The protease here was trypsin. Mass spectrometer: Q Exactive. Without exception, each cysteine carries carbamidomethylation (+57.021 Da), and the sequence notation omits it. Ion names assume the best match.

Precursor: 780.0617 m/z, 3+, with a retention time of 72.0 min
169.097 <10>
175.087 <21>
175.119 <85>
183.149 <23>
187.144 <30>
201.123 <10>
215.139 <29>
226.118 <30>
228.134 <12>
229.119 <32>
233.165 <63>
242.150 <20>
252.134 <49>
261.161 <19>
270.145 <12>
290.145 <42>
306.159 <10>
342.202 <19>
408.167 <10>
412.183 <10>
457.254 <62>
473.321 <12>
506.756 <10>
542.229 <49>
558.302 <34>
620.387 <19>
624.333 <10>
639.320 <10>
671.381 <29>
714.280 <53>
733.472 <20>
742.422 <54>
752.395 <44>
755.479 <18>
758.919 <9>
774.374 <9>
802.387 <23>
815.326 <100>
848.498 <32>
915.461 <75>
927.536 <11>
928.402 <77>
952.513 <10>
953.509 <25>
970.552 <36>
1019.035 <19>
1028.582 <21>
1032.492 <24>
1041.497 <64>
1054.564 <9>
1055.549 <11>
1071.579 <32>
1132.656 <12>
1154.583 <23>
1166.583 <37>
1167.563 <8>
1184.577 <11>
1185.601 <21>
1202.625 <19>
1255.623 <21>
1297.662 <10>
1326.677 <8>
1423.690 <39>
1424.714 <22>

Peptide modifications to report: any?
Modifications to report: none.

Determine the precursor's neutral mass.
Multiplying (m/z − 1.00728) by 3 gives a neutral mass of 2337.163 Da.

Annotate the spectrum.
y7 (815.326); y1 (175.119); y8 (928.402); b8 (915.461); y9 (1041.497); y6 (714.280); y4 (542.229); int. PAT-H2O (252.134); b7 (752.395); y2 (290.145); y13 (1423.690); b11-H2O (1166.583); int. EV (229.119); int. TL-CO (187.144); int. PQ (226.118); int. TL (215.139); y10 (1154.583); a2 (183.149); y11 (1255.623); int. PAT (270.145); int. VQ (228.134); b11 (1184.577); y7++ (408.167); int. EV-CO (201.123); b12 (1297.662); int. PA (169.097); int. PQGE (412.183); b6 (624.333); precursor-NH3+++ (774.374); b11-NH3 (1167.563); y12 (1326.677)

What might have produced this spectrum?
LPQGEVQYPATLLLTGDHDDR (prob. 98%)

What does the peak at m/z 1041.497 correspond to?
Peak m/z 1041.497 -> y9: the last 9 residues (LLTGDHDDR), charge 1+.

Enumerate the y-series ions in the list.
y1, y2, y4, y6, y7, y8, y9, y10, y11, y12 and y13.

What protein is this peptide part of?
Prolyl endopeptidase (DPMN_021458, A0A9D4S9Z4), residues 617 to 637.